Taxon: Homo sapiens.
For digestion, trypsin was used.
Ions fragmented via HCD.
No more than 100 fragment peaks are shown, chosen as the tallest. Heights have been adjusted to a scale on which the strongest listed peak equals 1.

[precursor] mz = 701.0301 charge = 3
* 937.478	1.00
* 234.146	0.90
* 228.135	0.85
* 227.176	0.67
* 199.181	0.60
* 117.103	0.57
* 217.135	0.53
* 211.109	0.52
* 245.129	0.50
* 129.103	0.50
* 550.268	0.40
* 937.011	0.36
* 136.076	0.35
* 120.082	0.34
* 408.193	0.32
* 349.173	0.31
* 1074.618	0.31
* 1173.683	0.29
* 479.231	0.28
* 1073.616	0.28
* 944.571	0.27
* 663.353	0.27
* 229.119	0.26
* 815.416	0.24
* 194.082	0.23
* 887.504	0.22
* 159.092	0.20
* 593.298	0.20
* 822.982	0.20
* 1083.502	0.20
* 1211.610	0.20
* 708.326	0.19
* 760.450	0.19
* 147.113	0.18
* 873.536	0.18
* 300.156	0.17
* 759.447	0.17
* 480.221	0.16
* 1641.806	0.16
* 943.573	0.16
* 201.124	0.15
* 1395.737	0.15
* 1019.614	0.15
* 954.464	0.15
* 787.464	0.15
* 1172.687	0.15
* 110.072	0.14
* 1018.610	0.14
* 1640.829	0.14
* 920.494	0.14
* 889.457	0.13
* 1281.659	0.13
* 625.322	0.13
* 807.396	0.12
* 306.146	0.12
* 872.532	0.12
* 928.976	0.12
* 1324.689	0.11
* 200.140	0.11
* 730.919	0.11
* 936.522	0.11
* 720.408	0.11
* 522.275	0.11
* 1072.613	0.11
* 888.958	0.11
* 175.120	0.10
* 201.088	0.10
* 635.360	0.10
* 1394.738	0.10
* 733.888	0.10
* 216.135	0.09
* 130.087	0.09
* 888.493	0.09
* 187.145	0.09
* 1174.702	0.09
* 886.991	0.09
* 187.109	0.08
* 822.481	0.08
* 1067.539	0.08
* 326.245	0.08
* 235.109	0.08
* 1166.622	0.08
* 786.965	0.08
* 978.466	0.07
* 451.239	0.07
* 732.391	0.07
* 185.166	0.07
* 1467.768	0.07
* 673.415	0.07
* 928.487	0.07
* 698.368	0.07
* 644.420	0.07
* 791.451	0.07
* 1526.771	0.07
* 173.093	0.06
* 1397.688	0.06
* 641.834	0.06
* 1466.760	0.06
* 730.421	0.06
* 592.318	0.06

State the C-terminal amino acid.
Lysine, K.

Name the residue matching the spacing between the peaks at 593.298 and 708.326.
The difference is 115.028, which corresponds to aspartate (D), residue mass 115.027.

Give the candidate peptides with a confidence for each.
VQPFYAALKEFVDLMN[Deamidated]SK (0.99)

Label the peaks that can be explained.
120.08 -> F immonium; 129.10 -> y1-18; 130.09 -> y1-17; 136.08 -> Y immonium; 147.11 -> y1; 200.14 -> a2; 211.11 -> b2-17; 216.14 -> y2-18; 228.14 -> b2; 234.15 -> y2; 306.15 -> int YAA; 349.17 -> y3; 408.19 -> int PFY; 479.23 -> int PFYA; 550.27 -> int PFYAA; 593.30 -> y5; 625.32 -> y16^3+; 663.35 -> int PFYAAL; 698.37 -> y12^2+; 708.33 -> y6; 733.89 -> y13^2+; 807.40 -> y7; 815.42 -> y14^2+; 888.96 -> y15^2+; 889.46 -> y15^2+ M+1; 937.48 -> y16^2+; 954.46 -> y8; 1083.50 -> y9; 1211.61 -> y10; 1324.69 -> y11; 1395.74 -> y12; 1466.76 -> y13; 1467.77 -> y13 M+1